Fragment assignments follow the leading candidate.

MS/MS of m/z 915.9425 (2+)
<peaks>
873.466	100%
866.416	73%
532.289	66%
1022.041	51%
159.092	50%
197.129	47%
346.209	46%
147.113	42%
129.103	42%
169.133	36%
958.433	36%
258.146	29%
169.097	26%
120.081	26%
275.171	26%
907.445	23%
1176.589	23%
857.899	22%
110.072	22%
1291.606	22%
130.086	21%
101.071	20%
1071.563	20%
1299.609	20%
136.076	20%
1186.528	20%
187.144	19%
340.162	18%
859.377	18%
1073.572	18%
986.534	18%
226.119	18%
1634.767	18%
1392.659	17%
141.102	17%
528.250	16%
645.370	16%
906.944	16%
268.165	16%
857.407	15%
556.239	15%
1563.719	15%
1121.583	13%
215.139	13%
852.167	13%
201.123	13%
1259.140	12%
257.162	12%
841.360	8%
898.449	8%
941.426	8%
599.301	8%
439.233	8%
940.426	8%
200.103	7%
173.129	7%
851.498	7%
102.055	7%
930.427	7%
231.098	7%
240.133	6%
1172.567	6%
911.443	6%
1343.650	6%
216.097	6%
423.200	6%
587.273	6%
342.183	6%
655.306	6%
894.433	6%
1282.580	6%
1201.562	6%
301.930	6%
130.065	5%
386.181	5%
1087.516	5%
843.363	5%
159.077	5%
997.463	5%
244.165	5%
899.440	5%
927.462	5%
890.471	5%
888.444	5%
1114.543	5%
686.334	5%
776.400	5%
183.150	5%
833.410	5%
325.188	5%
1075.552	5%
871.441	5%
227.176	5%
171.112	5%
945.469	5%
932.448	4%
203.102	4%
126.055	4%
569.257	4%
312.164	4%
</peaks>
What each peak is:
- y1, 147.113
- y2, 275.171
- y3, 346.209
- y4, 532.289
- y5, 645.370
- y7, 873.466
- y9, 1073.572
- y10, 1176.589
- y11, 1291.606
- y12, 1392.659
- y14, 1563.719
- y15, 1634.767
- y16 2+, 866.416
- b2, 197.129
- b3, 268.165
- b4, 325.188
- b5, 439.233
- b7, 655.306
- b10, 958.433
- b12, 1186.528
- b13, 1299.609
- y1-H2O, 129.103
- y1-NH3, 130.086
- y2-H2O, 257.162
- y2-NH3, 258.146
- y16-H2O 2+, 857.407
- y16-NH3 2+, 857.899
- b10-H2O, 940.426
- b13-NH3, 1282.580
- a2, 169.133
- precursor-H2O 2+, 906.944
- precursor-NH3 2+, 907.445
- internal-PA-CO, 141.102
- internal-PA, 169.097
- internal-SL-CO, 173.129
- internal-AQ, 200.103
- internal-SL, 201.123
- internal-NT, 216.097
- internal-PAG, 226.119
- internal-PAGN, 340.162
- internal-LPM, 342.183
- internal-WAQ, 386.181
- internal-PAGNTD, 556.239
- internal-PMIWA, 599.301
- immonium Q, 101.071
- immonium W, 159.092
- b10-H2O 13C, 941.426
ID: VPAGNTDCSLPMIWAQK
Assignment confidence: strong, 90%
Also possible: none found
Calculated monoisotopic mass: 1829.8804 Da; Precursor mass error: -5.4 ppm; Share of listed intensity explained: 69%; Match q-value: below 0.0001; Species: Mus musculus; Residues the ladder does not order: S9-L10, P11-M12

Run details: Sample source (organism): Mus musculus. Proteolytic enzyme: trypsin. Instrument: Q Exactive HF (fragmentation by HCD).